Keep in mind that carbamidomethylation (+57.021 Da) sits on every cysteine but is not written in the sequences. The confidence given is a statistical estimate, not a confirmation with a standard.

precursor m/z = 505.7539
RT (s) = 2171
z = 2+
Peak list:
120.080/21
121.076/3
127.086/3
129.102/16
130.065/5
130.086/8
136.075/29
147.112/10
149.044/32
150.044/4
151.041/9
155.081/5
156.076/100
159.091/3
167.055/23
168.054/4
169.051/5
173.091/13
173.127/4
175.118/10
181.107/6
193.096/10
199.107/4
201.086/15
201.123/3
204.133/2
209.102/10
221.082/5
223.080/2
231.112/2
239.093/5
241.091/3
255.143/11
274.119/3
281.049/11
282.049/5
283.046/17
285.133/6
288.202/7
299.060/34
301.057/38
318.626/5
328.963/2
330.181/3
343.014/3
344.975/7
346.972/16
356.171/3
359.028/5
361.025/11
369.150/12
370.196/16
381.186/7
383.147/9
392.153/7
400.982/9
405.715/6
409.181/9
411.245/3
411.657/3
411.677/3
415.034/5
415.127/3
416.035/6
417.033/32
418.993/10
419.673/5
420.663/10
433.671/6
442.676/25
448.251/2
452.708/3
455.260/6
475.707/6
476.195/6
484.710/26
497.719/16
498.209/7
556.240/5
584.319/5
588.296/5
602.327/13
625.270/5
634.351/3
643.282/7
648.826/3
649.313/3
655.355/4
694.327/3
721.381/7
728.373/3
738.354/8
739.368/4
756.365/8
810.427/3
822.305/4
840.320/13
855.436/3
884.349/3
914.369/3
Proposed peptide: AEAHFSLVH (99%)
Modifications: none; Explained intensity: 29%; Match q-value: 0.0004
Annotated peaks: F immonium (120.08), y1 (156.08), a2 (173.09), b2 (201.09), y2 (255.14), int. AHF (356.17), y6²⁺ (370.20), a4 (381.19), y7²⁺ (405.72), b4 (409.18), y4 (455.26), y5-H2O (584.32), y5 (602.33), b6-H2O (625.27), b6 (643.28), y6-H2O (721.38), a7 (728.37), b7-H2O (738.35), b7 (756.37), y7 (810.43), b8 (855.44)

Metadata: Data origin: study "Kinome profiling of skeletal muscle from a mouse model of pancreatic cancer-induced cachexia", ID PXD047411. Origin (species): Mus musculus. Quadriceps lysate (1 mg protein) enriched on multiplexed kinase inhibitor beads, then reduced, alkylated and digested with trypsin; C18 cleanup; nanoLC C18 120-min gradient; Orbitrap data-dependent acquisition with HCD. Sample details: strain: C57BL/6J; material: quadriceps muscle; extract: multiplexed kinase inhibitor bead enrichment. Protease used: trypsin. The fragmentation method was HCD, and the measurements were made on Q Exactive HF.